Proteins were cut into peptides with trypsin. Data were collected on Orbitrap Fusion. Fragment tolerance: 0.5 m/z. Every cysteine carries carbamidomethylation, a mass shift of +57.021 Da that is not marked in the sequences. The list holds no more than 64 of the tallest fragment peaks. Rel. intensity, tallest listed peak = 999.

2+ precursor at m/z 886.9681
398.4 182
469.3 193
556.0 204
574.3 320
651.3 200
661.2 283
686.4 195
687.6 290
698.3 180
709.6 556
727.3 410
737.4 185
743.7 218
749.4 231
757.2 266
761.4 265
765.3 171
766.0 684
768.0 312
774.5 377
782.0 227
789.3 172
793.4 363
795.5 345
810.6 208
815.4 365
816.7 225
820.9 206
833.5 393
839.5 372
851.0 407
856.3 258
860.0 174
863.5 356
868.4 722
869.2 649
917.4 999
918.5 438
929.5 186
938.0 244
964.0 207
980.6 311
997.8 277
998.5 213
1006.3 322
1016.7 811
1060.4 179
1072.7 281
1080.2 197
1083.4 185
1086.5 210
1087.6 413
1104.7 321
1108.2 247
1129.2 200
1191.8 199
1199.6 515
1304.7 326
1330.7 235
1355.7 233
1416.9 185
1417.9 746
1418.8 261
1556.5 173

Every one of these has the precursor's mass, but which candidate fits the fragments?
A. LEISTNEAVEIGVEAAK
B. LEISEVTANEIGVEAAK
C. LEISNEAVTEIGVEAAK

C fits best.

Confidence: near certain
Ion assignments: 574.3 [y6]; 686.4 [b6]; 687.6 [y7]; 709.6 [y14(2+)]; 766.0 [y15(2+)]; 856.3 [b8]; 917.4 [y9]; 918.5 [y9 iso1]; 929.5 [a9]; 998.5 [y10-H2O]; 1016.7 [y10]; 1086.5 [b10]; 1087.6 [y11]; 1199.6 [b11]; 1330.7 [y13]; 1355.7 [b13]; 1417.9 [y14]; 1418.8 [y14 iso1]